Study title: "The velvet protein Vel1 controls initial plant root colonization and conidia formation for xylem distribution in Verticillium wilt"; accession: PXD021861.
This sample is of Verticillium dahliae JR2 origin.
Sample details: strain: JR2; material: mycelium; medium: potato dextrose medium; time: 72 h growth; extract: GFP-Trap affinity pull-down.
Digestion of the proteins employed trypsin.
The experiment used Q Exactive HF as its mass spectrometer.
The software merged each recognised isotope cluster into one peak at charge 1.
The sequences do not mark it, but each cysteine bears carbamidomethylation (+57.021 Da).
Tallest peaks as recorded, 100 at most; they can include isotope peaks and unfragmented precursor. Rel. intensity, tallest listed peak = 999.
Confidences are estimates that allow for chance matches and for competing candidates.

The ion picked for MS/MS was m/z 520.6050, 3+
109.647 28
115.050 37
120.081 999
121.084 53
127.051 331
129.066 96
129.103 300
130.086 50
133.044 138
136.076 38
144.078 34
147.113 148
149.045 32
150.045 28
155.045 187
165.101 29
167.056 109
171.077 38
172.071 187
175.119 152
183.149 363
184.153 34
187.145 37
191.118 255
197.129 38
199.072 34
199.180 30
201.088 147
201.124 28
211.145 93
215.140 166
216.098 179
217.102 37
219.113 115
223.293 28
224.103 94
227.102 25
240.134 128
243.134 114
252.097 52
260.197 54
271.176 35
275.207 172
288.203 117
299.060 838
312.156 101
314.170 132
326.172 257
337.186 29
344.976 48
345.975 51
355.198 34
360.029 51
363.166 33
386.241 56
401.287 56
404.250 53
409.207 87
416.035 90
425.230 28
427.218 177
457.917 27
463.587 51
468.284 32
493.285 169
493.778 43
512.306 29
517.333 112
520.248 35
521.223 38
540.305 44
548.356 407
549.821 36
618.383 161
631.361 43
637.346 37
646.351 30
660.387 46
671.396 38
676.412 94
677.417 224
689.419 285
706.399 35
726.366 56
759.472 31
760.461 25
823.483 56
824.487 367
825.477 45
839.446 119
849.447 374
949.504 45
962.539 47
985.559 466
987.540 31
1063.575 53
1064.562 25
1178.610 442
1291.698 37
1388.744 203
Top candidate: GNPLDTLCATLEKK
Reliability: very likely
Not ruled out: none close
Formula: C66H114N18O23S
Theoretical neutral mass: 1558.8025 Da
Precursor mass error: -6.0 ppm
Protein match: Saccharopine dehydrogenase [NADP(+), L-glutamate-forming] (BJF96_g1439, A0A2J8FL64)
Location: 334-347
Species: Verticillium dahliae
Measured neutral mass: 1558.793 Da
Fragment matches:
* 129.103 = y1-H2O
* 130.086 = y1-NH3
* 133.044 = immonium C(cam)
* 144.078 = a2
* 147.113 = y1
* 155.045 = b2-NH3
* 172.071 = b2
* 252.097 = b3-NH3
* 275.207 = y2
* 326.172 = PLD internal
* 386.241 = y3-H2O
* 404.250 = y3
* 425.230 = y7++
* 427.218 = PLDT internal
* 463.587 = y12+++
* 517.333 = y4
* 540.305 = PLDTL internal
* 618.383 = y5
* 637.346 = y11-H2O++
* 646.351 = y11++
* 689.419 = y6
* 849.447 = y7
* 962.539 = y8
* 1063.575 = y9
* 1178.610 = y10
* 1291.698 = y11
* 1388.744 = y12